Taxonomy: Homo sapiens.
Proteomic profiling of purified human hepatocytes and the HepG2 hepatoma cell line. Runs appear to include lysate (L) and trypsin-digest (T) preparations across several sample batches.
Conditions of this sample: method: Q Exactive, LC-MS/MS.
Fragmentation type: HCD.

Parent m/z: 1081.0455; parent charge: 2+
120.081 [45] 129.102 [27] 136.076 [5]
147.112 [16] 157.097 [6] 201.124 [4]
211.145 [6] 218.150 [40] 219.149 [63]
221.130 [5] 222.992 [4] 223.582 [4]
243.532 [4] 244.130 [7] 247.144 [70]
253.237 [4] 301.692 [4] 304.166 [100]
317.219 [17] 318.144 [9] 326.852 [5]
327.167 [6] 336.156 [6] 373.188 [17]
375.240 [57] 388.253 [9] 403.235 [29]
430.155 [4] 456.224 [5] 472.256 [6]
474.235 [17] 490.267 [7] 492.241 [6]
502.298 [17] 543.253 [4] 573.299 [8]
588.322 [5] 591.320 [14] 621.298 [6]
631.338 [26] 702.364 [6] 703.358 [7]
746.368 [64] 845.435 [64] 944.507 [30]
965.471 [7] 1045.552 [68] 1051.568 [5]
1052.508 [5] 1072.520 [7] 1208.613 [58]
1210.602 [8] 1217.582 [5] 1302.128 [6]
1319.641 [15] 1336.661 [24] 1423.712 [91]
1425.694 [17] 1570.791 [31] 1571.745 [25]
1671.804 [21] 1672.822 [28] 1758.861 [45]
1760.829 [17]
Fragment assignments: 120.08 -> imm(F), 129.10 -> y1-H2O+, 136.08 -> imm(Y), 147.11 -> y1+, 157.10 -> internal VG, 201.12 -> y2-NH3+, 218.15 -> y2+, 219.15 -> a2+, 244.13 -> internal GVS, 247.14 -> b2+, 304.17 -> b3+, 317.22 -> y3+, 318.14 -> internal STF-H2O, 336.16 -> internal STF, 375.24 -> a4+, 388.25 -> y4+, 403.24 -> b4+, 430.16 -> internal DENA, 472.26 -> b5-H2O+, 490.27 -> b5+, 502.30 -> y5+, 573.30 -> b6-H2O+, 591.32 -> b6+, 631.34 -> y6+, 703.36 -> y13-H2O++, 746.37 -> y7+, 845.44 -> y8+, 944.51 -> y9+, 1045.55 -> y10+, 1072.52 -> precursor-NH3++, 1208.61 -> y11+, 1217.58 -> b11+, 1319.64 -> y12-NH3+, 1336.66 -> y12+, 1423.71 -> y13+, 1570.79 -> y14+, 1671.80 -> y15+, 1672.82 -> y15+ iso1, 1758.86 -> y16+
Top hit: FVGVSTFSQYTVVDENAVAK (0.99)
Modified residues: none; Chemical formula: C98H149N23O32; Cleavages seen: 18 of 19; Protein's organism: Homo sapiens